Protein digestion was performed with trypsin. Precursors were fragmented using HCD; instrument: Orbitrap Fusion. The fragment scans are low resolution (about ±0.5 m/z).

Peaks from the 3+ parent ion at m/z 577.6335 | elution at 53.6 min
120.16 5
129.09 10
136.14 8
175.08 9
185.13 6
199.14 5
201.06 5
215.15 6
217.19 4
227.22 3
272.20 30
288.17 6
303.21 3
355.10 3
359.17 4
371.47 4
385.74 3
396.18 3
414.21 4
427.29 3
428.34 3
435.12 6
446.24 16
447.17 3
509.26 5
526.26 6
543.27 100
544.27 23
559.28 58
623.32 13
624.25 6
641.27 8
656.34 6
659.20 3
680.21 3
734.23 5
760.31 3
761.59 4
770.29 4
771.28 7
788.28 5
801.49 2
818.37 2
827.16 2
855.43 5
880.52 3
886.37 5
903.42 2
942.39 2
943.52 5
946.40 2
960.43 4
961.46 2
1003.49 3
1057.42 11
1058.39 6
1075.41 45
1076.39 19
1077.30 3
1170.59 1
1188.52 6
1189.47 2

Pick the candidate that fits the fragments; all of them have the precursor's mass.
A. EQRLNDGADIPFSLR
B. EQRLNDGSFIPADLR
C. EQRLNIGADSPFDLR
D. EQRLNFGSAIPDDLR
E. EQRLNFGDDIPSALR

EQRLNFGDDIPSALR, candidate E.

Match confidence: 99%
Fragment matches:
- 175.08: y1
- 288.17: y2
- 359.17: y3
- 446.24: y4
- 543.27: y5
- 272.20: y5++
- 656.34: y6
- 886.37: y8
- 943.52: y9
- 659.20: y12++
- 801.49: y14++
- 414.21: b3
- 641.27: b5
- 788.28: b6
- 960.43: b8
- 1075.41: b9
- 1188.52: b10
- 526.26: y5-NH3
- 396.18: b3-H2O
- 509.26: b4-H2O
- 623.32: b5-H2O
- 942.39: b8-H2O
- 1057.42: b9-H2O
- 1170.59: b10-H2O
- 120.16: imm. F
- 447.17: y4 isotope
- 544.27: y5 isotope
- 961.46: b8 isotope
- 1076.39: b9 isotope
- 1189.47: b10 isotope